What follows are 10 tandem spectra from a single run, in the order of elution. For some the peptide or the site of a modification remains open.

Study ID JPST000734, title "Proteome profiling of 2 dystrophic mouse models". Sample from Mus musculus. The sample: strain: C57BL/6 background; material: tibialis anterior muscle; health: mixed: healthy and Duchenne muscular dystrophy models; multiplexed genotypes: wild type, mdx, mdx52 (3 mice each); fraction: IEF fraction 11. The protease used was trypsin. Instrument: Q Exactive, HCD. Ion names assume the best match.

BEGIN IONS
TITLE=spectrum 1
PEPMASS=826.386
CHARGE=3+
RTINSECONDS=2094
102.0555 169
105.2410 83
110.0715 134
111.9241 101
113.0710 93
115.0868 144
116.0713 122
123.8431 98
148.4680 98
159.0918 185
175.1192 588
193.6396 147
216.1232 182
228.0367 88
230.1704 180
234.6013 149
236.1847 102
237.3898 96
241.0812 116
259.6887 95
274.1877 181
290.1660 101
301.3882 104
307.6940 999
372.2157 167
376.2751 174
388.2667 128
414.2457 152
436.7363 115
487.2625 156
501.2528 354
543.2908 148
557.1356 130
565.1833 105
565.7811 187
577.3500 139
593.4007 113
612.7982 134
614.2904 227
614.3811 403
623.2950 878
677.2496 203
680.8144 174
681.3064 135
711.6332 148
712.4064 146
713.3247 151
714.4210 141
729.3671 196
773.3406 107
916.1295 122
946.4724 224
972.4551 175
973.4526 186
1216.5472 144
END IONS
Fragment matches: 175.1192 (y1 +R); 274.1877 (y2 +V); 193.6396 (b1^2+ +[+229.1629]-R); 614.3811 (b3 +LD); 307.6940 (b3^2+); 372.2157 (b4^2+ +E); 436.7363 (b5^2+ +E); 501.2528 (b6^2+ +E); 565.7811 (b7^2+ +E); 623.2950 (b8^2+ +D); 680.8144 (b9^2+ +N[+0.9840]); 614.2904 (b8-H2O^2+); 102.0555 (imm E); 159.0918 (imm W); 230.1704 (whole tag)
Interpretation: [+229.1629]-RLDEEEEDN[+0.9840]EGGEWERVR
Conf.: 80%
Competing matches: [+229.1629]-RLDEEEEDNEGGEWERVR via the M+1 peak, probability 10%
The extra dalton could be deamidation or an isotope peak.
Organism: Mus musculus

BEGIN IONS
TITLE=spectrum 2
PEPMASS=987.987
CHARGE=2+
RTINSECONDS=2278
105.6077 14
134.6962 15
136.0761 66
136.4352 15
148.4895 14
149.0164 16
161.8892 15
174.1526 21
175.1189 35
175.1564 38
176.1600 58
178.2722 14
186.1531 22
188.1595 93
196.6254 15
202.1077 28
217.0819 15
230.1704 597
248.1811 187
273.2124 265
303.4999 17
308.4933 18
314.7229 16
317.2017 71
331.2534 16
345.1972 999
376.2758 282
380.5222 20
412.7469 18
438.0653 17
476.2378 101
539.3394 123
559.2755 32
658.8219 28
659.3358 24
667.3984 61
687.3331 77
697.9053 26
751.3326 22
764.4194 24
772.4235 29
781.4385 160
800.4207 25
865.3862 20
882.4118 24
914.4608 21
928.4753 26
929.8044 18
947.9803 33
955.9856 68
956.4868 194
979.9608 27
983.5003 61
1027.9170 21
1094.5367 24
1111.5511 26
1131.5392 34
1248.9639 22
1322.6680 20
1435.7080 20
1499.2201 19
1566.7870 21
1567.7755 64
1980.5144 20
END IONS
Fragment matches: 376.2758 (y1 +K[+229.1629]); 539.3394 (y2 +Y); 667.3984 (y3 +Q); 781.4385 (y4 +N); 983.5003 (y6 +SD); 1111.5511 (y7 +Q); 345.1972 (b1 +[+229.1629]-N[+0.9840]); 476.2378 (b2 +M); 751.3326 (b4 +M[+15.9949]Q); 764.4194 (y4-NH3); 1094.5367 (y7-NH3); 1566.7870 (y11-CH4SO); 559.2755 (b3-CH4SO); 687.3331 (b4-CH4SO); 800.4207 (b5-CH4SO); 928.4753 (b6-CH4SO); 317.2017 (a1); 955.9856 (precursor-CH4SO^2+); 136.0761 (imm Y); 230.1704 (whole tag)
Interpretation: [+229.1629]-N[+0.9840]MM[+15.9949]QIQSDNQYK[+229.1629]
Conf.: 98%
Competing matches: none found
Organism: Mus musculus

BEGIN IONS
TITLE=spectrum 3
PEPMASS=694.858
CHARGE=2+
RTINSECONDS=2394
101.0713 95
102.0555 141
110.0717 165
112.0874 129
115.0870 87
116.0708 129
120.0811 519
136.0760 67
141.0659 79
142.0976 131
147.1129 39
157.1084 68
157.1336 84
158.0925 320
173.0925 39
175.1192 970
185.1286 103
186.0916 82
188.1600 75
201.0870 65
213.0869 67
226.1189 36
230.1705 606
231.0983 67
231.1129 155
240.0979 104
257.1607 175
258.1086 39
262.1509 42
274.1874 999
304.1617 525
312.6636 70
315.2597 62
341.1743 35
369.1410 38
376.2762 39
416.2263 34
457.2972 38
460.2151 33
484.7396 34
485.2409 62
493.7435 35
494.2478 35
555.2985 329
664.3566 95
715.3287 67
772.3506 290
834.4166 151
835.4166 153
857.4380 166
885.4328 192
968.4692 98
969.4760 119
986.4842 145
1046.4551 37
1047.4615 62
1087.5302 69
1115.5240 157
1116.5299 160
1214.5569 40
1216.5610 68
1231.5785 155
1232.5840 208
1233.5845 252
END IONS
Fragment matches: 175.1192 (y1 +R); 274.1874 (y2 +V); 834.4166 (y7); 1046.4551 (y9 +DD[-18.0106]); 555.2985 (b3 +[+229.1629]-LDD[-18.0106]); 715.3287 (b4 +C[+57.0215]); 772.3506 (b5 +G); 885.4328 (b6 +L); 986.4842 (b7 +T); 1115.5240 (b8 +E); 157.1084 (y1-H2O); 158.0925 (y1-NH3); 257.1607 (y2-NH3); 968.4692 (b7-H2O); 315.2597 (a1); 857.4380 (a6); 1087.5302 (a8); 213.0869 (int TE-H2O); 231.0983 (int TE); 102.0555 (imm E); 112.0874 (imm R-NH3); 230.1705 (whole tag); 835.4166 (y7 isotope); 969.4760 (b7-H2O isotope); 1116.5299 (b8 isotope)
Interpretation: [+229.1629]-LDD[-18.0106]C[+57.0215]GLTEVR
Conf.: 50%
Competing matches: [+229.1629]-LD[-18.0106]DC[+57.0215]GLTEVR, probability 40%
The doubt is over which residue is modified.
Organism: Mus musculus

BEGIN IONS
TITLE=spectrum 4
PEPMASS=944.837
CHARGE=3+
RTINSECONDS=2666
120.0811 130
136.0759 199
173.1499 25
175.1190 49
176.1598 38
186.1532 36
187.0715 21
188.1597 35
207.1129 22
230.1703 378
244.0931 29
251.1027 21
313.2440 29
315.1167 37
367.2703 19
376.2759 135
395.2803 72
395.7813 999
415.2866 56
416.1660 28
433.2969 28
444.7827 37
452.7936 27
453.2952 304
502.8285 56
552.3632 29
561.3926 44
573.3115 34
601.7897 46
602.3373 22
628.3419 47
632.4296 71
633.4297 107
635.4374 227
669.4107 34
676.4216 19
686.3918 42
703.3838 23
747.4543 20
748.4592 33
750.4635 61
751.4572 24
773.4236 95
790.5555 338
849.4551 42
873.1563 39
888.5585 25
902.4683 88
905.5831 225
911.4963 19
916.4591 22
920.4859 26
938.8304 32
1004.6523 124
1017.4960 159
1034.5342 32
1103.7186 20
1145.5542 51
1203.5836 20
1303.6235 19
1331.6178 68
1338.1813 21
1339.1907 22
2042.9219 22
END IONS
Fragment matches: 376.2759 (y1 +K[+229.1629]); 367.2703 (y2^2+ +K[+229.1629]); 790.5555 (y3 +G); 395.7813 (y3^2+); 905.5831 (y4 +D); 453.2952 (y4^2+); 1004.6523 (y5 +V); 502.8285 (y5^2+); 1103.7186 (y6 +V); 552.3632 (y6^2+); 669.4107 (y8^2+ +SF); 773.4236 (b4); 902.4683 (b5 +E); 1017.4960 (b6 +D); 1145.5542 (b7 +Q); 601.7897 (b8^2+ +G); 1331.6178 (b9 +E); 888.5585 (y4-NH3); 444.7827 (y4-NH3^2+); 1303.6235 (a9); 938.8304 (precursor-NH3^3+); 187.0715 (int GE); 244.0931 (int DQ); 251.1027 (int YS); 415.2866 (int GK[+229.1629]); 120.0811 (imm F); 136.0759 (imm Y); 230.1703 (whole tag)
Interpretation: [+229.1629]-DVTK[+100.0160]EDQGEYSFVVDGK[+229.1629]K[+229.1629] via the M+1 peak
Conf.: 90%
Competing matches: none found
Organism: Mus musculus

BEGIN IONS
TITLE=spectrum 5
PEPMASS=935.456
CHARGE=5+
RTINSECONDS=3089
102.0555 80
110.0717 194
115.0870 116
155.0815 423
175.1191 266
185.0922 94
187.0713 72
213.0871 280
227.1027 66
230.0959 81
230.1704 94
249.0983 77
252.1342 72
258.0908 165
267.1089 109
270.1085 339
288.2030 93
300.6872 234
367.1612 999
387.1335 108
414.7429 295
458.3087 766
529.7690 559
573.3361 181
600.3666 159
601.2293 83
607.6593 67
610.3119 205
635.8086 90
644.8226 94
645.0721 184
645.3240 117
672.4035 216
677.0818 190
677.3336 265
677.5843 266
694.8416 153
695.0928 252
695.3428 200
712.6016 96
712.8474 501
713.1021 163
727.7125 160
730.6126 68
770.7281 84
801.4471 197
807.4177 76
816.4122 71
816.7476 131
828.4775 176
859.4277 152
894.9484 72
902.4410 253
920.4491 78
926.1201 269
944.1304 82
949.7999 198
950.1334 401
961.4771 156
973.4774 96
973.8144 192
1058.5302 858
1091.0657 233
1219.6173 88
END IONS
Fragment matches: 175.1191 (y1 +R); 288.2030 (y2 +L); 458.3087 (y4 +GL); 573.3361 (y5 +D); 672.4035 (y6 +V); 801.4471 (y7 +E); 961.4771 (y8 +C[+57.0215]); 1058.5302 (y9 +P); 529.7690 (y9^2+); 635.8086 (y11^2+ +PD); 712.8474 (y13^2+ +PG); 600.3666 (b3 +[+229.1629]-RVD); 300.6872 (b3^2+); 828.4775 (b5 +ID); 414.7429 (b5^2+); 1219.6173 (b8 +EFD); 610.3119 (b8^2+); 1091.0657 (b14^2+); 727.7125 (b14^3+); 770.7281 (b15^3+ +E); 816.4122 (b16^3+ +H); 859.4277 (b17^3+ +E); 902.4410 (b18^3+ +E); 926.1201 (b19^3+ +A); 949.7999 (b20^3+ +A); 973.4774 (b21^3+ +A); 155.0815 (int PG); 185.0922 (int PD-CO); 187.0713 (int GE); 213.0871 (int PD); 227.1027 (int EP); 230.0959 (int PC[+57.0215]-CO); 249.0983 (int EH-H2O); 252.1342 (int PGP); 258.0908 (int PC[+57.0215]); 267.1089 (int EH); 270.1085 (int GPD); 367.1612 (int PGPD); 387.1335 (int PC[+57.0215]E); 601.2293 (int PC[+57.0215]EVD); 102.0555 (imm E); 110.0717 (imm H); 230.1704 (whole tag); 816.7476 (b16^3+ isotope); 950.1334 (b20^3+ isotope); 973.8144 (b21^3+ isotope)
Interpretation: [+229.1629]-RVDIDEFDENK[+229.1629]FVDEHEEAAAAAGEPGPDPC[+57.0215]EVDGLLR via the M+3 peak
Conf.: 99%
Competing matches: none found
Organism: Mus musculus

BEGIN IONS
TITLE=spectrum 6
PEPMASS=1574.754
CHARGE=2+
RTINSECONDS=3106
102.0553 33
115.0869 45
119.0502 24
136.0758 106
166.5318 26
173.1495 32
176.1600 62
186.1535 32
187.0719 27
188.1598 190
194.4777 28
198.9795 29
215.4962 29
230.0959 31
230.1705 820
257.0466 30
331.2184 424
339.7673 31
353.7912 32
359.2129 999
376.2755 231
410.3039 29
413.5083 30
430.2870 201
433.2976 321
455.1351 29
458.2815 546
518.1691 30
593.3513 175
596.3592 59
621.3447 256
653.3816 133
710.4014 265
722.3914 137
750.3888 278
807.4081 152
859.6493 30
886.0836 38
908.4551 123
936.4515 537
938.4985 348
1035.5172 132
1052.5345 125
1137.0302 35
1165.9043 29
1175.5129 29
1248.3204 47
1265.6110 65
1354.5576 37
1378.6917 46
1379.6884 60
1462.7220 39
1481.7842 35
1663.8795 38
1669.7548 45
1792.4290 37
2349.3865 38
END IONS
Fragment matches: 376.2755 (y1 +K[+229.1629]); 433.2976 (y2 +G); 596.3592 (y3 +Y); 653.3816 (y4 +G); 710.4014 (y5 +G); 938.4985 (y7 +PM); 1052.5345 (y8 +N); 359.2129 (b1 +[+229.1629]-E); 458.2815 (b2 +V); 621.3447 (b3 +Y); 750.3888 (b4 +E); 807.4081 (b5 +G); 936.4515 (b6 +E); 1035.5172 (b7 +V); 1265.6110 (b9 +TE); 1378.6917 (b10 +L); 331.2184 (a1); 430.2870 (a2); 593.3513 (a3); 722.3914 (a4); 908.4551 (a6); 187.0719 (int EG); 102.0553 (imm E); 136.0758 (imm Y); 230.1705 (whole tag); 1379.6884 (b10 isotope)
Interpretation: [+229.1629]-EVYEGEVTELTPC[+57.0215]ETENPMGGYGK[+229.1629] via the M+1 peak
Conf.: 99%
Competing matches: none found
Organism: Mus musculus

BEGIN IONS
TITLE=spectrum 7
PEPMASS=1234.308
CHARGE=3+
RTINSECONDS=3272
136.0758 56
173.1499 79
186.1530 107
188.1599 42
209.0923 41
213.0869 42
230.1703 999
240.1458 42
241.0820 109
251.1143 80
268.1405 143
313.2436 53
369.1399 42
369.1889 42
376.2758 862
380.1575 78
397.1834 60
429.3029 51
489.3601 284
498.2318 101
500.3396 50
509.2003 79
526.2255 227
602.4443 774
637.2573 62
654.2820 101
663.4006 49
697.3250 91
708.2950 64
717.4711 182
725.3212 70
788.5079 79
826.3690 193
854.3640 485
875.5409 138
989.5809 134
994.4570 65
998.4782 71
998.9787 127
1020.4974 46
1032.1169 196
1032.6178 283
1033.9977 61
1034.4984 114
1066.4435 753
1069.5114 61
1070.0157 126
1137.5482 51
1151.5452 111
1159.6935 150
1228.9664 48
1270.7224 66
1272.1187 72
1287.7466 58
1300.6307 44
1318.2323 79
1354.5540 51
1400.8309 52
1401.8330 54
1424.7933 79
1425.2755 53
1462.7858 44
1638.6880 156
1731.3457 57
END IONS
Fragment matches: 376.2758 (y1 +K[+229.1629]); 489.3601 (y2 +L); 602.4443 (y3 +L); 717.4711 (y4 +D); 788.5079 (y5 +A); 875.5409 (y6 +S); 989.5809 (y7 +N); 1159.6935 (y9 +GL); 1287.7466 (y10 +Q); 1400.8309 (y11 +L); 1032.1169 (y15^2+); 1318.2323 (y21^2+); 654.2820 (b3 +[+229.1629]-E[+37.9559]EQ); 725.3212 (b4 +A); 854.3640 (b5 +E); 1066.4435 (b7 +PD); 1638.6880 (b13); 998.4782 (b14^2+ +K[+229.1629]); 1033.9977 (b15^2+ +A); 1069.5114 (b16^2+ +A); 1270.7224 (y10-NH3); 213.0869 (int PD); 429.3029 (int K[+229.1629]A); 500.3396 (int K[+229.1629]AA); 663.4006 (int K[+229.1629]AAY); 136.0758 (imm Y); 230.1703 (whole tag); 998.9787 (b14^2+ isotope); 1032.6178 (y15^2+ isotope); 1034.4984 (b15^2+ isotope); 1070.0157 (b16^2+ isotope); 1401.8330 (y11 isotope)
Interpretation: [+229.1629]-EEQAEPDGTEVADK[+229.1629]AAYLQGLNSADLLK[+229.1629] plus a potassium ion in place of a proton (+37.956 Da), site not determined
Conf.: 90%
Competing matches: none found
Organism: Mus musculus

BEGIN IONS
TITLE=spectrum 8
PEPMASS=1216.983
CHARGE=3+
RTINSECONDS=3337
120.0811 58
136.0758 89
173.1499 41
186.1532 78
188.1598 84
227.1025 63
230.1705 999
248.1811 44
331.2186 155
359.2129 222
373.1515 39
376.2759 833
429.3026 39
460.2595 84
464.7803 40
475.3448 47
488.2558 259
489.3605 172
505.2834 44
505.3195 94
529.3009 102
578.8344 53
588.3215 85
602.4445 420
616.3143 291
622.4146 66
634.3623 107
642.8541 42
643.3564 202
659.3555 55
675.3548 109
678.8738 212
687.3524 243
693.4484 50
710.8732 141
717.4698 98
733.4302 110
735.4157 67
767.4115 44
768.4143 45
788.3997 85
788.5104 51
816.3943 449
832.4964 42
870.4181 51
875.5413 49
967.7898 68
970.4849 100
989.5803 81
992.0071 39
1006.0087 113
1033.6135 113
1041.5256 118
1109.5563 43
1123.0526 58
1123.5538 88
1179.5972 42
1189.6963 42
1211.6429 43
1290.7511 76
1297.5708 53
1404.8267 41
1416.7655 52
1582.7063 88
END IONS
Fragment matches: -
Interpretation: none found

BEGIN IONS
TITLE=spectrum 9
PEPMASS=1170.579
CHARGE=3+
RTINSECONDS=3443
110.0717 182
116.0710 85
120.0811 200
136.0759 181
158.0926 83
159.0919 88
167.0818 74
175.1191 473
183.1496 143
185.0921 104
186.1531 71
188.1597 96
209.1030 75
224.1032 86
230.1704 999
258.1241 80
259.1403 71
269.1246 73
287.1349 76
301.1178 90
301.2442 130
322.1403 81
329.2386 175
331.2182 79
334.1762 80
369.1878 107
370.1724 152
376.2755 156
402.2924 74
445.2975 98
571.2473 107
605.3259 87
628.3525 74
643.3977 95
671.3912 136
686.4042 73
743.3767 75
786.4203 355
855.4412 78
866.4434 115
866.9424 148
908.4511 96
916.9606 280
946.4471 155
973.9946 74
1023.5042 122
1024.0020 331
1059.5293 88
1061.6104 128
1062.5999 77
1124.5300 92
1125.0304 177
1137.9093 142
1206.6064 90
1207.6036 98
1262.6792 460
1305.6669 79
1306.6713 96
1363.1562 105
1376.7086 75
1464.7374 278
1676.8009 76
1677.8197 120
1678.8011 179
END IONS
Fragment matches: 175.1191 (y1 +R); 1061.6104 (y9); 1262.6792 (y12 +GGS); 1464.7374 (y14 +SD); 1676.8009 (y16 +PD); 916.9606 (y17^2+ +R); 329.2386 (b1 +[+229.1629]-V); 671.3912 (b3 +NK[+100.0160]); 786.4203 (b4 +D); 946.4471 (b5 +C[+57.0215]); 1059.5293 (b6 +I); 1206.6064 (b7 +F); 1305.6669 (b8 +V); 1376.7086 (b9 +A); 1677.8197 (b11 +WD); 1023.5042 (b14^2+ +RPD); 1124.5300 (b16^2+ +SD); 158.0926 (y1-NH3); 287.1349 (y2-NH3); 908.4511 (b12-H2O^2+); 301.2442 (a1); 643.3977 (a3); 167.0818 (int SP-H2O); 185.0921 (int SP); 258.1241 (int AW); 322.1403 (int TGY); 334.1762 (int GYL); 369.1878 (int DRP); 120.0811 (imm F); 136.0759 (imm Y); 159.0919 (imm W); 230.1704 (whole tag); 1125.0304 (b16^2+ isotope); 1207.6036 (b7 isotope); 1306.6713 (b8 isotope)
Interpretation: [+229.1629]-VNK[+100.0160]DC[+57.0215]IFVAWDRPDSDGGSPITGYLIER
Conf.: 90%
Competing matches: none found
Organism: Mus musculus

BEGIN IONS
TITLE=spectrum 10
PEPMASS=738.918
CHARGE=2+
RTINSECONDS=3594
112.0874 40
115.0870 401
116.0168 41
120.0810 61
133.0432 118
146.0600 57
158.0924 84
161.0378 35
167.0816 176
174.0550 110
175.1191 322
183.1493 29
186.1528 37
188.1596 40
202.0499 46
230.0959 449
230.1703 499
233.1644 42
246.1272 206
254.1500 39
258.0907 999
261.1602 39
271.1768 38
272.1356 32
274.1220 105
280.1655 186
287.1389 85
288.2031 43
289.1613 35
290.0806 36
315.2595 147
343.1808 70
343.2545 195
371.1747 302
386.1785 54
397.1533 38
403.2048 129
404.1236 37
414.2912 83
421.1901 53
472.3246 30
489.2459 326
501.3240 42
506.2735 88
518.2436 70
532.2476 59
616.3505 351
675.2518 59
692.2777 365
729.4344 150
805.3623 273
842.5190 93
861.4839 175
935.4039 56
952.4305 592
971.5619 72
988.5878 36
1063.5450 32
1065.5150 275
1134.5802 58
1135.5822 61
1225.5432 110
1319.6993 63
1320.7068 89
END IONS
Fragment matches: 175.1191 (y1 +R); 288.2031 (y2 +I); 506.2735 (y3 +W[+31.9898]); 861.4839 (y6 +LLE); 1063.5450 (y8 +SD); 1134.5802 (y9 +A); 343.2545 (b1 +[+229.1629]-L); 414.2912 (b2 +A); 501.3240 (b3 +S); 616.3505 (b4 +D); 729.4344 (b5 +L); 842.5190 (b6 +L); 971.5619 (b7 +E); 158.0924 (y1-NH3); 271.1768 (y2-NH3); 489.2459 (y3-NH3); 315.2595 (a1); 112.0874 (imm R-NH3); 230.1703 (whole tag); 1135.5822 (y9 isotope)
Interpretation: [+229.1629]-LASDLLEW[+31.9898]IR
Conf.: 90%
Competing matches: none found